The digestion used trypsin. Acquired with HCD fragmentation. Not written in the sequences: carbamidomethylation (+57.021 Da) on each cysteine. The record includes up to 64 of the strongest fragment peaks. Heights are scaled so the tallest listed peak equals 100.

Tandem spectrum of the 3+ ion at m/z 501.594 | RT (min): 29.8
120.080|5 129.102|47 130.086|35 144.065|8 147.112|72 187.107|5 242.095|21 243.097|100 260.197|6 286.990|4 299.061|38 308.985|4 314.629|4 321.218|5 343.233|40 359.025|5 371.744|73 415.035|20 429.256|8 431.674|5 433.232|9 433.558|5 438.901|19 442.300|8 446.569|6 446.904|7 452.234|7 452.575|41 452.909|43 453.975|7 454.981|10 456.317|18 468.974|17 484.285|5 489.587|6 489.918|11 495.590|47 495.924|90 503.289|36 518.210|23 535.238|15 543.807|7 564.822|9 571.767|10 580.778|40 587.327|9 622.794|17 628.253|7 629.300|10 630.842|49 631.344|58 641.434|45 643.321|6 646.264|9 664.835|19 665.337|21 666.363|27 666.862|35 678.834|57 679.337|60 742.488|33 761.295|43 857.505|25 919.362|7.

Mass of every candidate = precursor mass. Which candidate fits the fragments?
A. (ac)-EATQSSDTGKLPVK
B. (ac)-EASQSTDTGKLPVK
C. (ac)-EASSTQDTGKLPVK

Option C.

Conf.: firm
Assignments:
129.102,y1-H2O
130.086,y1-NH3
144.065,a1
147.112,y1
243.097,b2
321.218,y6²⁺
343.233,y3
371.744,y7²⁺
429.256,y8²⁺
456.317,y4
484.285,y9-H2O²⁺
495.590,precursor-H2O³⁺
495.924,precursor-NH3³⁺
518.210,b5
543.807,y10²⁺
571.767,b11-H2O²⁺
580.778,b11²⁺
587.327,y11²⁺
628.253,b6-H2O
629.300,b12²⁺
630.842,y12²⁺
631.344,y12²⁺ iso1
641.434,y6
646.264,b6
666.363,y13²⁺
666.862,y13²⁺ iso1
678.834,b13²⁺
679.337,b13²⁺ iso1
742.488,y7
761.295,b7
857.505,y8
919.362,b9